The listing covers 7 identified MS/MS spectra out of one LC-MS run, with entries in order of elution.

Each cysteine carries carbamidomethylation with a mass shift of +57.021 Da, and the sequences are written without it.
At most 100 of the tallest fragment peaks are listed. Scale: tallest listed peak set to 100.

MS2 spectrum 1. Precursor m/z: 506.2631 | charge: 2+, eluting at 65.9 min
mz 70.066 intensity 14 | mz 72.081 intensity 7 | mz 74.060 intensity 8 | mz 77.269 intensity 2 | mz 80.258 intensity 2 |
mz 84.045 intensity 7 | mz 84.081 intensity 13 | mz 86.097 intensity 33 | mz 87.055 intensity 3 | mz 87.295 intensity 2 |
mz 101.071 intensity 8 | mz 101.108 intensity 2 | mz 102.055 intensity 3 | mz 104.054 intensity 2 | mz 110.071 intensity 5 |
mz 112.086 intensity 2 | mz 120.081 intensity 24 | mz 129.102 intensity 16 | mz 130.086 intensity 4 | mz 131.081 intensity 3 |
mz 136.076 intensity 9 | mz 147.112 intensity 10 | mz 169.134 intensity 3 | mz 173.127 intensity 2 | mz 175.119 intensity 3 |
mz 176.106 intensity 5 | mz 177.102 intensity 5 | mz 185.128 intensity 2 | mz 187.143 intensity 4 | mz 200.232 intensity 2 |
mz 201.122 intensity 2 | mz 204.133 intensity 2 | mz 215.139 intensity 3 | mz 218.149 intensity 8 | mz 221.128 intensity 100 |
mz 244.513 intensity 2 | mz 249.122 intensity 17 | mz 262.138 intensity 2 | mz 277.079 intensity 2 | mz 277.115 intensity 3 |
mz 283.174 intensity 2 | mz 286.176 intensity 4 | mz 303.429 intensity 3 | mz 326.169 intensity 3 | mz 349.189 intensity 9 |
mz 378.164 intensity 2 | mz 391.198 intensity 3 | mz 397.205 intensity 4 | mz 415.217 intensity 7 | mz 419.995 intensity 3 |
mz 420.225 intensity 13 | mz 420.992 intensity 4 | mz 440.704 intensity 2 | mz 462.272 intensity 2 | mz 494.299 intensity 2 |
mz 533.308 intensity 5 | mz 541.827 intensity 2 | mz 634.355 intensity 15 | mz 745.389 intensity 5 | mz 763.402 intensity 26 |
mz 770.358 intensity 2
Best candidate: TFETIAMAK, secure
Interpreted peaks: 74.06 a1; 84.05 immonium E-18; 84.08 immonium K-17; 86.10 immonium L/I; 101.11 immonium K; 102.06 immonium E; 104.05 immonium M; 120.08 immonium F; 129.10 y1-18; 130.09 y1-17; 147.11 y1; 185.13 int(IA); 187.14 int(TI-28); 201.12 y2-17; 215.14 int(TI); 218.15 y2; 221.13 a2; 249.12 b2; 277.12 int(FE); 286.18 int(TIA); 349.19 y3; 378.16 b3; 415.22 int(ETIA); 420.23 y4; 533.31 y5; 634.36 y6; 745.39 y7-18; 763.40 y7

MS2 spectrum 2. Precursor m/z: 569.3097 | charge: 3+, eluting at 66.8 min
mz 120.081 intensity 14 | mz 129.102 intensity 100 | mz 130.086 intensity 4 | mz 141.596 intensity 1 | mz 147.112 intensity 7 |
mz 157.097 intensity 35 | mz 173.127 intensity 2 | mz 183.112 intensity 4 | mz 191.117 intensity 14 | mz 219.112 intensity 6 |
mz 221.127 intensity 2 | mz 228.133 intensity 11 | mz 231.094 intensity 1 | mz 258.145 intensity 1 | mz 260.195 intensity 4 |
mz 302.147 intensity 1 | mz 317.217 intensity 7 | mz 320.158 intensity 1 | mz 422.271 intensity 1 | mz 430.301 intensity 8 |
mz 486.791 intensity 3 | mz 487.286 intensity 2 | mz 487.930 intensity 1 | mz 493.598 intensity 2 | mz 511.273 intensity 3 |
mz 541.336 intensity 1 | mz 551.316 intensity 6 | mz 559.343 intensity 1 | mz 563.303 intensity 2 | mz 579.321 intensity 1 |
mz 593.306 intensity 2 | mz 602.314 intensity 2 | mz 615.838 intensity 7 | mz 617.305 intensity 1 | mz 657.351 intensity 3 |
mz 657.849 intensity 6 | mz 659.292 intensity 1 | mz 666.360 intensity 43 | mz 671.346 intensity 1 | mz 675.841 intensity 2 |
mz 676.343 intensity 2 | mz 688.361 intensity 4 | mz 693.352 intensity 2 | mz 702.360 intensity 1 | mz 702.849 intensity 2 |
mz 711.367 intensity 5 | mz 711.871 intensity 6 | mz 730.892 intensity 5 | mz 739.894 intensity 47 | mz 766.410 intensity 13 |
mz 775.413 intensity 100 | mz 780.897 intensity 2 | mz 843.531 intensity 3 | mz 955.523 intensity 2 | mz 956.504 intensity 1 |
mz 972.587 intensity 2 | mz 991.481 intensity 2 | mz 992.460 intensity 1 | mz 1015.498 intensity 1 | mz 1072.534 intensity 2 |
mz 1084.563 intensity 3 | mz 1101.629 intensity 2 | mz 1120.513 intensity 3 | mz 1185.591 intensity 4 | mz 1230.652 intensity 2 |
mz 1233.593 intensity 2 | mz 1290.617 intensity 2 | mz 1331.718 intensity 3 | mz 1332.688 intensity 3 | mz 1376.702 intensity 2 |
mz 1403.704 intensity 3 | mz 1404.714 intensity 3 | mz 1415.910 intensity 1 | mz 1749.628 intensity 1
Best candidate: GVAFTEEERKELGLK, secure
Interpreted peaks: 120.08 immonium F; 129.10 a2; 130.09 y1-17; 147.11 y1; 157.10 b2; 191.12 int(AF-28); 219.11 int(AF); 228.13 b3; 258.15 int(KE); 260.20 y2; 302.15 int(AFT-18); 317.22 y3; 320.16 int(AFT); 422.27 y7^2; 430.30 y4; 486.79 y8^2; 493.60 y12^3; 541.34 y5-18; 551.32 y9^2; 559.34 y5; 563.30 prec-18^3; 615.84 y10^2; 657.35 y11-18^2; 657.85 y11-17^2; 666.36 y11^2; 730.89 y12-18^2; 739.89 y12^2; 766.41 y13-18^2; 775.41 y13^2; 843.53 y7; 972.59 y8; 1101.63 y9; 1230.65 y10; 1331.72 y11

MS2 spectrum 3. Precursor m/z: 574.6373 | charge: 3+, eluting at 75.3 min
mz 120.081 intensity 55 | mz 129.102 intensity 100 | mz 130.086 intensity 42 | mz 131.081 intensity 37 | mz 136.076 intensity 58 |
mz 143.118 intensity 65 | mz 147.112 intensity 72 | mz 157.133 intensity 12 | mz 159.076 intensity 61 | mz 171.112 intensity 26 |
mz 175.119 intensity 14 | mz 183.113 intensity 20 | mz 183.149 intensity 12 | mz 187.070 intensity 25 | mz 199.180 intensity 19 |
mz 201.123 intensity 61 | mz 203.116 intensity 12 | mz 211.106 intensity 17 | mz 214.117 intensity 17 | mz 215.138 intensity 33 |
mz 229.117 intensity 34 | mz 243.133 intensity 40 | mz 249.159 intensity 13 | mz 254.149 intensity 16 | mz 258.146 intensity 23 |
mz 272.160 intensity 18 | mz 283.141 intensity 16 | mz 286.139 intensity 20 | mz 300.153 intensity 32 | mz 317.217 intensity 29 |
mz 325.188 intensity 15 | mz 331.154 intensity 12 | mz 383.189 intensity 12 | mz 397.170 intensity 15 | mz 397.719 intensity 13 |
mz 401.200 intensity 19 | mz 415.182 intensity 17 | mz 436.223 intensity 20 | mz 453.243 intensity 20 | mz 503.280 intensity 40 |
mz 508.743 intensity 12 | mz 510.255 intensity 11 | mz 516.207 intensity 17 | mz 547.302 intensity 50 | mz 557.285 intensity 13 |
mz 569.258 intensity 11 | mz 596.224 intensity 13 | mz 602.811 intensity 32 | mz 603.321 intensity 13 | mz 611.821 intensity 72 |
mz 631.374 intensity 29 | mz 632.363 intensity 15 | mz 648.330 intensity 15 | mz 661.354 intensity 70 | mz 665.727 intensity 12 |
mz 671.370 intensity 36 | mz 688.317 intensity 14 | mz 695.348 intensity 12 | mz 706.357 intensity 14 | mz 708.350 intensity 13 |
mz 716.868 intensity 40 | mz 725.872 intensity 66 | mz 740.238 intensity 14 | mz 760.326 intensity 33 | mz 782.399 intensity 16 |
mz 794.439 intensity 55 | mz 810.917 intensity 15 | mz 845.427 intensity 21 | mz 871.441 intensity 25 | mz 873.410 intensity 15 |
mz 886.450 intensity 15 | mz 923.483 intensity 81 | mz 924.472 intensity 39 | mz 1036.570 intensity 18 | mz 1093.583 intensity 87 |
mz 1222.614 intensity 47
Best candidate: TGIEVEGIEYKGEGIK, secure
Interpreted peaks: 129.10 y1-18; 130.09 y1-17; 131.08 a2; 136.08 immonium Y; 143.12 int(GI-28); 147.11 y1; 159.08 b2; 171.11 int(GI); 187.07 int(EG); 201.12 int(EV-28); 211.11 int(EV-18); 215.14 int(IE-28); 229.12 int(EV); 243.13 int(IE); 254.15 b3-18; 272.16 b3; 286.14 int(VEG); 300.15 int(GIE); 317.22 y3; 383.19 b4-18; 397.72 y7^2; 401.20 b4; 415.18 int(EVEG); 453.24 y8-18^2; 503.28 y5; 547.30 y10^2; 602.81 y11-18^2; 611.82 y11^2; 631.37 y6; 661.35 y12^2; 716.87 y13-18^2; 725.87 y13^2; 794.44 y7; 810.92 y15^2; 923.48 y8; 1036.57 y9; 1093.58 y10; 1222.61 y11

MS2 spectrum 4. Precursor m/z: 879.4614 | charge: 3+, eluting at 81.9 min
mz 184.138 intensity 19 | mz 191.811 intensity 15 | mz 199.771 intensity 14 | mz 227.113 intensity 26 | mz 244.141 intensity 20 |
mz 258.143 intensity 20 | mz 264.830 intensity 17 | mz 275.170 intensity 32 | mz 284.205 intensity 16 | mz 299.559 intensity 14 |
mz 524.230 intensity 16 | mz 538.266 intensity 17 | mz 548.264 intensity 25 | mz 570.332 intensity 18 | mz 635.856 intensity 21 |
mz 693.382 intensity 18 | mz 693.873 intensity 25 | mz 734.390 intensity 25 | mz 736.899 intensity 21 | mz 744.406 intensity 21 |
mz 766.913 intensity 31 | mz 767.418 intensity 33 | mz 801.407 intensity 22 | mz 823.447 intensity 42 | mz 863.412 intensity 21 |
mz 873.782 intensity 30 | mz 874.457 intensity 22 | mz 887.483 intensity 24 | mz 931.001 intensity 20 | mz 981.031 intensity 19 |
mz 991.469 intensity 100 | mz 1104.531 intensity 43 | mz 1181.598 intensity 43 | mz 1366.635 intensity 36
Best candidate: SRPTKPQSLFKDFIGASVEASDQK, probable
Interpreted peaks: 227.11 b2-17; 244.14 b2; 258.14 y2-17; 275.17 y2; 538.27 int(FKDF); 548.26 y5; 570.33 b5; 635.86 b11^2; 693.38 b12^2; 766.91 b13^2; 767.42 b13^2 iso1; 823.45 b14^2; 863.41 y8; 873.78 prec-17^3; 887.48 b16^2; 931.00 b17^2; 991.47 y10; 1181.60 b22^2; 1366.64 y13

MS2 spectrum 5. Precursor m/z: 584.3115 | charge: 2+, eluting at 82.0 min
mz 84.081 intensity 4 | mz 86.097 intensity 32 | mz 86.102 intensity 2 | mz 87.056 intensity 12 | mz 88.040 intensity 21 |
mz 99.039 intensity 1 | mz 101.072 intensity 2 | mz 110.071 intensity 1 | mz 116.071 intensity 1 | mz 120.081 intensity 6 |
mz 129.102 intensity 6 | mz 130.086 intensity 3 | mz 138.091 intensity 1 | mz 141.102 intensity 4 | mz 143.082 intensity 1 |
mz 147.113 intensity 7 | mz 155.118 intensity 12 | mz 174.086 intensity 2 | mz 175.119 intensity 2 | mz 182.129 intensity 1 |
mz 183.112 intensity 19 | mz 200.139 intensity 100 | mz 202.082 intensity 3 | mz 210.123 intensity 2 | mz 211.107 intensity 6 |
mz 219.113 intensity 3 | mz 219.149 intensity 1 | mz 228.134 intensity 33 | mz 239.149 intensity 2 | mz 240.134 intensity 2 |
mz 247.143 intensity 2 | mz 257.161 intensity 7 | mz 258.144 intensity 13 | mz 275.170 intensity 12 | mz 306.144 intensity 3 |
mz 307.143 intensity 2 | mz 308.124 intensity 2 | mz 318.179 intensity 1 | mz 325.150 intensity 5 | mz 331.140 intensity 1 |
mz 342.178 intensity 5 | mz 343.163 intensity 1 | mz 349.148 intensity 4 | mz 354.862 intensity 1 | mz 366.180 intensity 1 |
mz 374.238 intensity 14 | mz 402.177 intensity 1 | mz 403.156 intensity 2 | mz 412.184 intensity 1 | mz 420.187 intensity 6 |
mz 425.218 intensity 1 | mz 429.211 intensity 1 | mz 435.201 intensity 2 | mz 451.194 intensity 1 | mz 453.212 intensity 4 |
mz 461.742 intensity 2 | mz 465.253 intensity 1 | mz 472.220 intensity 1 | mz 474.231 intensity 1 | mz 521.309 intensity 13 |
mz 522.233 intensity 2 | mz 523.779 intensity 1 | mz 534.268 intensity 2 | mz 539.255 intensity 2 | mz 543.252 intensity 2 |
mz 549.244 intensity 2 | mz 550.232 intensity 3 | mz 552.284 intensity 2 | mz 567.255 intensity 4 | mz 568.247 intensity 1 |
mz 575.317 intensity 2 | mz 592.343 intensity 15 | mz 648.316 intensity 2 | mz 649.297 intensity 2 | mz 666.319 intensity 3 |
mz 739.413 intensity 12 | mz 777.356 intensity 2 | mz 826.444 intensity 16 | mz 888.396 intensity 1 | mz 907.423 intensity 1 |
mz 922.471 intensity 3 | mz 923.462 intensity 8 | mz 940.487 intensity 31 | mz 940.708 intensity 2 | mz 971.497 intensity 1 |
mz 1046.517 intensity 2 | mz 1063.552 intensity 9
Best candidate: NLNSFAFVQK, secure
Interpreted peaks: 84.08 immonium K-17; 86.10 immonium L/I; 87.06 a1; 101.07 immonium Q; 120.08 immonium F; 129.10 y1-18; 130.09 y1-17; 147.11 y1; 174.09 int(NS-28); 200.14 a2; 202.08 int(NS); 210.12 b2-18; 211.11 b2-17; 219.11 int(FA); 219.15 int(FV-28); 228.13 b2; 247.14 int(FV); 257.16 y2-18; 258.14 y2-17; 275.17 y2; 306.14 int(SFA); 318.18 int(AFV); 325.15 b3-17; 331.14 int(NSF-18); 342.18 b3; 349.15 int(NSF); 366.18 int(FAF); 374.24 y3; 412.18 b4-17; 420.19 int(NSFA); 429.21 b4; 453.21 int(SFAF); 461.74 y8-18^2; 465.25 int(FAFV); 521.31 y4; 592.34 y5; 739.41 y6; 777.36 b7-17; 826.44 y7; 922.47 y8-18; 923.46 y8-17; 940.49 y8

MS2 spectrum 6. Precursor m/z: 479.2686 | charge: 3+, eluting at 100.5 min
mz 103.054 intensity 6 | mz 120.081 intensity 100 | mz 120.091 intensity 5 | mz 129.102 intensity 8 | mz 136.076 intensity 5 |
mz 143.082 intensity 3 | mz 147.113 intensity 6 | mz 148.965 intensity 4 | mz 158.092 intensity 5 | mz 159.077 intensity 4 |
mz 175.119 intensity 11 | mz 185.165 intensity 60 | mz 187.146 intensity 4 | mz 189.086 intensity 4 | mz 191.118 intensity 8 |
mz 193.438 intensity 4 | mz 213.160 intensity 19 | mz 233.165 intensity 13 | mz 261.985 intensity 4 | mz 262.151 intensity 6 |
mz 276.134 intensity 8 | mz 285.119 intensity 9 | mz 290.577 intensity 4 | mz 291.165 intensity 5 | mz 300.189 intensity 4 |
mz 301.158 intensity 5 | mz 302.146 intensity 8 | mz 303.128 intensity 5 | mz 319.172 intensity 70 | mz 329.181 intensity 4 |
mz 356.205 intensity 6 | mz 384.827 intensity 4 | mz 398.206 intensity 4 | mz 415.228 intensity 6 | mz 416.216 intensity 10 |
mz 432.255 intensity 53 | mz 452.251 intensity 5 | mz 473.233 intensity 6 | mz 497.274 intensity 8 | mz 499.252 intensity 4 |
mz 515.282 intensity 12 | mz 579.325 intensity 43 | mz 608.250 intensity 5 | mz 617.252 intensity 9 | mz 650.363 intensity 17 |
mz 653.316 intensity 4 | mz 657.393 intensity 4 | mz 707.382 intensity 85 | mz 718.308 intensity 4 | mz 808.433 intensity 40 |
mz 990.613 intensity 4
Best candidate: VISTNLTGAFLGSR, secure
Interpreted peaks: 120.08 immonium F; 158.09 y1-17; 159.08 int(TG); 175.12 y1; 185.17 a2; 189.09 int(ST); 213.16 b2; 262.15 y2; 276.13 int(GAF); 285.12 int(STN-18); 300.19 b3; 301.16 y3-18; 302.15 y3-17; 303.13 int(STN); 319.17 y3; 329.18 int(TNL); 415.23 y4-17; 416.22 int(ISTN); 432.26 y4; 452.25 y9-18^2; 497.27 b5-18; 515.28 b5; 579.33 y5; 650.36 y6; 707.38 y7; 808.43 y8

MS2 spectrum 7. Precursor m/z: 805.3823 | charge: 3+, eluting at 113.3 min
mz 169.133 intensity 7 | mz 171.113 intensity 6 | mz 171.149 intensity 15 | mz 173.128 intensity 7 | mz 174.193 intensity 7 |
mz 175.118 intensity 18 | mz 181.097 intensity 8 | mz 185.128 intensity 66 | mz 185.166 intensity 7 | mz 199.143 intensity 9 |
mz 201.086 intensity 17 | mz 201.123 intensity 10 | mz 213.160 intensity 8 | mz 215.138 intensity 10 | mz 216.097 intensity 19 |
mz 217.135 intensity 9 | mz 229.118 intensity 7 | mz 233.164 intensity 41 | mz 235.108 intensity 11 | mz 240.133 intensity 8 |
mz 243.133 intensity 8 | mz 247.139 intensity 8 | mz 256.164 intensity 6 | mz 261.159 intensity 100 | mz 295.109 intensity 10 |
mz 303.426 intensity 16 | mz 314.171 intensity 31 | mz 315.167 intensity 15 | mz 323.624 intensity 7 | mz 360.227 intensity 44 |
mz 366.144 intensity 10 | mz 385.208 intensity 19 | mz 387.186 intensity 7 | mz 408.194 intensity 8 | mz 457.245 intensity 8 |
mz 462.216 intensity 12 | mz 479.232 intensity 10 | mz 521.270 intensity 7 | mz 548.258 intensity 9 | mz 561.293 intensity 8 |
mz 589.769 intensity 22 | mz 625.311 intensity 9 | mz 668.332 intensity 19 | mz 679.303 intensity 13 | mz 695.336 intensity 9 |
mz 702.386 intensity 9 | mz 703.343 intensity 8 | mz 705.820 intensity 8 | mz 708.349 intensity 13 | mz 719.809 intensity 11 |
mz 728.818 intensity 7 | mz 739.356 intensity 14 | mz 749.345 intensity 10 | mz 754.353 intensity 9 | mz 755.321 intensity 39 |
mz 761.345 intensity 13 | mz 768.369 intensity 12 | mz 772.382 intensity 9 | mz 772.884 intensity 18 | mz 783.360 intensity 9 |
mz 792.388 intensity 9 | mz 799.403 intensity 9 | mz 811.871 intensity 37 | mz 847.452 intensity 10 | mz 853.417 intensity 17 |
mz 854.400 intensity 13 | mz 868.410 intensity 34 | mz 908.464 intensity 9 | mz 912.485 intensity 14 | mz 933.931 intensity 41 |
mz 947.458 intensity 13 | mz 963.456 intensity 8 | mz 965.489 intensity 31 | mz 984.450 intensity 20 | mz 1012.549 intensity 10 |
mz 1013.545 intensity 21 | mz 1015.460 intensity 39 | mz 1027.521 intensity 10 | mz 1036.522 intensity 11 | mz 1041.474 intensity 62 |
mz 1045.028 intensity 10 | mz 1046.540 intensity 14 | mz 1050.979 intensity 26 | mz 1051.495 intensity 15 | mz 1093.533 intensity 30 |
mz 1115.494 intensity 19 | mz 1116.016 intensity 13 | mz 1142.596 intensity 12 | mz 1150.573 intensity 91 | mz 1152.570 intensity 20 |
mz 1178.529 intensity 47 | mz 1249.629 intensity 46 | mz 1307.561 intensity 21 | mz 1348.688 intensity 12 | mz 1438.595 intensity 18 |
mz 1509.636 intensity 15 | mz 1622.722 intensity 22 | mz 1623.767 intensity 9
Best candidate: ALEAYMILAMEHGMNASTFSAR, secure
Interpreted peaks: 175.12 y1; 185.13 b2; 314.17 b3; 366.14 int(AYM); 385.21 b4; 408.19 int(YMI); 479.23 int(AYMI); 548.26 b5; 589.77 y11^2; 668.33 y6; 679.30 b6; 719.81 y13^2; 739.36 y7; 755.32 y14^2; 792.39 b7; 811.87 y15^2; 853.42 y8; 868.41 y16^2; 933.93 y17^2; 984.45 y9; 1015.46 y18^2; 1041.47 y10; 1050.98 y19^2; 1115.49 y20^2; 1178.53 y11; 1307.56 y12; 1438.60 y13; 1509.64 y14; 1622.72 y15

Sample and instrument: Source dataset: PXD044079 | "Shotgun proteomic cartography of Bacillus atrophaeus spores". The material is from Bacillus atrophaeus ATCC 9372. Sample details: strain: ATCC 9372; material: spores; extract: SDS-PAGE single band, trypsin digest. The enzyme used for digestion was trypsin. Data were collected on Q Exactive HF.